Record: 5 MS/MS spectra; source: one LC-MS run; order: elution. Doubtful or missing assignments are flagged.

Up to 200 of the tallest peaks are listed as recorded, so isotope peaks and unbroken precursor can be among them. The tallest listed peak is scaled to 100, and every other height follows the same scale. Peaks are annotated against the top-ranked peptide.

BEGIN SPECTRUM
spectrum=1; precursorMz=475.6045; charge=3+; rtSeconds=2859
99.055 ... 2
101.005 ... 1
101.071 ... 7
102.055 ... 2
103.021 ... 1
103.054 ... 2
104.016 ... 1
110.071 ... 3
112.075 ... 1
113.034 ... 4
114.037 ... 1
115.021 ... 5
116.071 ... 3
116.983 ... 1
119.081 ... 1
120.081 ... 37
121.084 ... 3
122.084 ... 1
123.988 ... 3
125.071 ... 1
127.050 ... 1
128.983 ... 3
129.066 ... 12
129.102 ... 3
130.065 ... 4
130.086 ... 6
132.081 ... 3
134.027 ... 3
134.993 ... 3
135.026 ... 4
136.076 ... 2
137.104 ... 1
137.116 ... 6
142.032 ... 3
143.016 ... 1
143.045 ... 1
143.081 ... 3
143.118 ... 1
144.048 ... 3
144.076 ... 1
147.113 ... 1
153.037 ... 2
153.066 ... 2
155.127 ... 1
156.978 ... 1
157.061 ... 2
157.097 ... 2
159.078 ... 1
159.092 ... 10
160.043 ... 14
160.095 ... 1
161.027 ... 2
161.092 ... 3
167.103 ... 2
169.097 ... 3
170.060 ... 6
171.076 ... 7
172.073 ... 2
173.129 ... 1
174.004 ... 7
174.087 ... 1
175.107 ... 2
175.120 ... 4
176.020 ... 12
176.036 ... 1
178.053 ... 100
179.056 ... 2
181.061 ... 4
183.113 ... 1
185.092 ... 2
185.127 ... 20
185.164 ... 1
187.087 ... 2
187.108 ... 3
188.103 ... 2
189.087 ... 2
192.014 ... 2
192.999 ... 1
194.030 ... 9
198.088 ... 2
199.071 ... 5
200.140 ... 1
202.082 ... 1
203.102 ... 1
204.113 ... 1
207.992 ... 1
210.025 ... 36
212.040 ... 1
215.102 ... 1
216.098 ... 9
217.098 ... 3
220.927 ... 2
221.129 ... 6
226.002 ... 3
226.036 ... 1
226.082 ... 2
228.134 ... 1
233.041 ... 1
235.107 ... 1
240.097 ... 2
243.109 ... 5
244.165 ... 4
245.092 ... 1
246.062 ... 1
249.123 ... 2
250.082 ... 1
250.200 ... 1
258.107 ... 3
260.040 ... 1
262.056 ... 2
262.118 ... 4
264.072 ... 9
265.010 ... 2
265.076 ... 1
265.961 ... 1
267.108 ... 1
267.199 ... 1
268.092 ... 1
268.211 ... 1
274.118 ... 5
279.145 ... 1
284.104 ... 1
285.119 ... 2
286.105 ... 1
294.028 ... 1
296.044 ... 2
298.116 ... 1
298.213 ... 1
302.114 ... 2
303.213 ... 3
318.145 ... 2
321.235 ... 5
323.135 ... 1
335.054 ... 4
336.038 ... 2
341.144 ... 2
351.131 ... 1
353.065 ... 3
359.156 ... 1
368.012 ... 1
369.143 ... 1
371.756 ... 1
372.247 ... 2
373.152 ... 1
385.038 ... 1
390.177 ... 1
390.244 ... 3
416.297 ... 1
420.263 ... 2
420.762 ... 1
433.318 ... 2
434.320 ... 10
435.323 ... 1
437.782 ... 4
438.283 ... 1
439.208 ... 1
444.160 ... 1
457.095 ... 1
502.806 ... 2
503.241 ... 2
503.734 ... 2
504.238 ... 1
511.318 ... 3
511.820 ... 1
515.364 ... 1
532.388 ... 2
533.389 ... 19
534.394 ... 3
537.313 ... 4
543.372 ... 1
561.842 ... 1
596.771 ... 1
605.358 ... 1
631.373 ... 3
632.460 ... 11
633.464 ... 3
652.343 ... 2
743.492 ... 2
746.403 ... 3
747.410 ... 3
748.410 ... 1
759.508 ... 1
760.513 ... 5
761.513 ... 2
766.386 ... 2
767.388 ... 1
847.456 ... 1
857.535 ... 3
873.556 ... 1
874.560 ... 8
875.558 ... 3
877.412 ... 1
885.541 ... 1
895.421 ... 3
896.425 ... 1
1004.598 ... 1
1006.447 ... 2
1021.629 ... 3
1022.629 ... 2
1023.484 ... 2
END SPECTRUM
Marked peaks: 101.071 Q immonium, 120.081 F immonium, 121.084 F immonium M+1, 185.127 y1, 188.103 a2, 198.088 b2-H2O, 199.071 b2-NH3, 216.098 b2, 267.199 y4++, 285.119 b3-H2O, 286.105 b3-NH3, 321.235 y2, 372.247 y6-NH3++, 390.177 int FNQ, 434.320 y3, 435.323 y3 M+1, 437.782 y7++, 438.283 y7++ M+1, 502.806 y8-NH3++, 511.318 y8++, 511.820 y8++ M+1, 533.389 y4, 534.394 y4 M+1, 561.842 y9++, 605.358 y10++, 632.460 y5, 633.464 y5 M+1, 743.492 y6-NH3, 760.513 y6, 761.513 y6 M+1, 857.535 y7-NH3, 874.560 y7, 875.558 y7 M+1, 1004.598 y8-NH3, 1021.629 y8, 1022.629 y8 M+1
Call: TNSTFNQVVLK(+8)R(+10) - confident
Calculated monoisotopic mass: 1423.7902 Da; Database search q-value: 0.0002; From protein: Large ribosomal subunit protein eL18 (RPL18, Q07020); Order not shown by the fragments: T1-N2

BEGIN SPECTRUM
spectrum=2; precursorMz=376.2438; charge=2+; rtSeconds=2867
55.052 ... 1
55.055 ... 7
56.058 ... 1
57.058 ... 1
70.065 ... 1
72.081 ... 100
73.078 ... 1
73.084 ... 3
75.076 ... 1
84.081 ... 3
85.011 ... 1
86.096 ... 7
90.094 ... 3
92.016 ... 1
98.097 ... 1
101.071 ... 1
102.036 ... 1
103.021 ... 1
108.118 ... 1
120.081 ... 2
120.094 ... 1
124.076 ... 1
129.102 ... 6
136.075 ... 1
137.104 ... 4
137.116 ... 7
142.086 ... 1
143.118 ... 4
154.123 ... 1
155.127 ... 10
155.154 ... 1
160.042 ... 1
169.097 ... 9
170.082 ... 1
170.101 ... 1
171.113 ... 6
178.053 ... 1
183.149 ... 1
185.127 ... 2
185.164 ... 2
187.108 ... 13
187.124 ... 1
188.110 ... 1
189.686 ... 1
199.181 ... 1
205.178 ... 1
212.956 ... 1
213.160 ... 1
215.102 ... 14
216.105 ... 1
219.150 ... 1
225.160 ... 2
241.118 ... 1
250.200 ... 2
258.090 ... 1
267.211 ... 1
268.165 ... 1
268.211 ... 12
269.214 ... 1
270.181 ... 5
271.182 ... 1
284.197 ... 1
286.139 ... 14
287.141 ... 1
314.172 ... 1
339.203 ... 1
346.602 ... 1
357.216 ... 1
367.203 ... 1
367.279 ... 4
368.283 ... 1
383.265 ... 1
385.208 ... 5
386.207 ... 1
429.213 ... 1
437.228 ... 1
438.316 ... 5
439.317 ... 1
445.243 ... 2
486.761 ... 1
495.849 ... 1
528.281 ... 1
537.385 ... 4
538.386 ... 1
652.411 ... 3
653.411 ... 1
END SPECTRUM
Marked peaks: 72.081 V immonium, 73.084 V immonium M+1, 86.096 L/I immonium, 137.116 y1-H2O, 143.118 int VA-CO, 155.127 y1, 171.113 int VA, 185.164 int VL-CO, 187.108 a2, 188.110 a2 M+1, 213.160 int VL, 215.102 b2, 216.105 b2 M+1, 250.200 y2-H2O, 268.211 y2, 269.214 y2 M+1, 270.181 int VAV, 271.182 int VAV M+1, 284.197 int AVL, 286.139 int DVA, 287.141 int DVA M+1, 314.172 b3, 367.279 y3, 368.283 y3 M+1, 383.265 int VAVL, 385.208 b4, 386.207 b4 M+1, 438.316 y4, 439.317 y4 M+1, 537.385 y5, 538.386 y5 M+1, 652.411 y6, 653.411 y6 M+1
Call: VDVAVLK(+8) - confident
Calculated monoisotopic mass: 750.4731 Da; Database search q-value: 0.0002; From protein: Eukaryotic translation initiation factor 4 gamma 1 (EIF4G1, Q04637); Order not shown by the fragments: none

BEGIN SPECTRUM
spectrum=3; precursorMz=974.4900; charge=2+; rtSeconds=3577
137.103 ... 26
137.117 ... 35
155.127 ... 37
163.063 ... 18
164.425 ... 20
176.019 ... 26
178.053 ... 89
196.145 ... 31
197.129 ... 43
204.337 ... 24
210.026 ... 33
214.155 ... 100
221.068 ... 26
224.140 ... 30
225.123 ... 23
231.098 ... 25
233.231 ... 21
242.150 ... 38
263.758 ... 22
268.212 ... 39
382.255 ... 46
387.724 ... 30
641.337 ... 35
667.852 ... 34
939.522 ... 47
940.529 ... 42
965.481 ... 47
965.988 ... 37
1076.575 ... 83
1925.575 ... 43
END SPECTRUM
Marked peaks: 137.117 y1-H2O, 155.127 y1, 214.155 a2, 224.140 b2-H2O, 225.123 b2-NH3, 231.098 int TE, 242.150 b2, 268.212 y2, 382.255 y3, 939.522 y8, 940.529 y8 M+1, 965.481 parent-H2O++, 965.988 parent-H2O++ M+1, 1076.575 y9
Call: QLTEEDGVHSVIEENIK(+8) - probable
Calculated monoisotopic mass: 1946.9676 Da; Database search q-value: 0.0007; From protein: Acetyl-CoA carboxylase 1 (ACACA, Q13085); Order not shown by the fragments: Q1-L2, T3-V8, S10-E14

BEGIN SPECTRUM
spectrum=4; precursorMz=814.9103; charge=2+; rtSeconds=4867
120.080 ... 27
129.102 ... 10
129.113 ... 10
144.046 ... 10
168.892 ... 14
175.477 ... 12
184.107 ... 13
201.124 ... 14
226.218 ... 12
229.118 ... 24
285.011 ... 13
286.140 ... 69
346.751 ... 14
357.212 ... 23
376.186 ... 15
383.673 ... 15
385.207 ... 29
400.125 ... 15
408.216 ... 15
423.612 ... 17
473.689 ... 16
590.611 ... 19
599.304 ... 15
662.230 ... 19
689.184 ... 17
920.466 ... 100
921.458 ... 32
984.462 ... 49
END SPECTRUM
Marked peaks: 120.080 F immonium, 201.124 a2, 229.118 b2, 286.140 b3, 357.212 a4, 385.207 b4, 920.466 y9-CH4SO, 984.462 y9
Call: DLGVFIPAPM(ox)AQGMR(+10) - unlikely; alternatively DLGVFIPAPMAQGM(ox)R(+10) - unlikely
Too few site-determining ions to place the modification firmly.

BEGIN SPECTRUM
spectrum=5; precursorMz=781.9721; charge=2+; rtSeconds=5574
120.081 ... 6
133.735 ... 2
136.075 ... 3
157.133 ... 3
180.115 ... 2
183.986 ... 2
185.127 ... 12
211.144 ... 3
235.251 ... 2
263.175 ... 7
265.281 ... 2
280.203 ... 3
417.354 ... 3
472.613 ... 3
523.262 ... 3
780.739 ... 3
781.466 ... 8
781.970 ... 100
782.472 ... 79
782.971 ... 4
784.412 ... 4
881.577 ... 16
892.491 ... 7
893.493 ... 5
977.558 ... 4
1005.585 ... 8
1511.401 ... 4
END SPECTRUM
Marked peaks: 120.081 F immonium, 185.127 y1, 211.144 int LP, 263.175 b2-NH3, 280.203 b2, 781.970 parent++, 782.472 parent++ M+1, 782.971 parent++ M+2, 881.577 y7, 892.491 b7, 893.493 b7 M+1, 1005.585 b8
Call: LR(+10)EC(cam)LPLIIFLR(+10) - likely

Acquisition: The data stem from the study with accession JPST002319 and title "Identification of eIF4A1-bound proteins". The sample derives from Homo sapiens. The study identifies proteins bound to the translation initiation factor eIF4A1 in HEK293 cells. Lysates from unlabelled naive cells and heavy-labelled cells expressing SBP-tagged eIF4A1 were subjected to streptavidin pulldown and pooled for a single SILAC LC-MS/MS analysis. Conditions of this sample: strain: HEK293; material: cells; extract: streptavidin pulldown; silac mix: light naive cells vs heavy SBP-tagged eIF4A1-expressing cells. enzyme=trypsin. The peptides were measured on Q Exactive.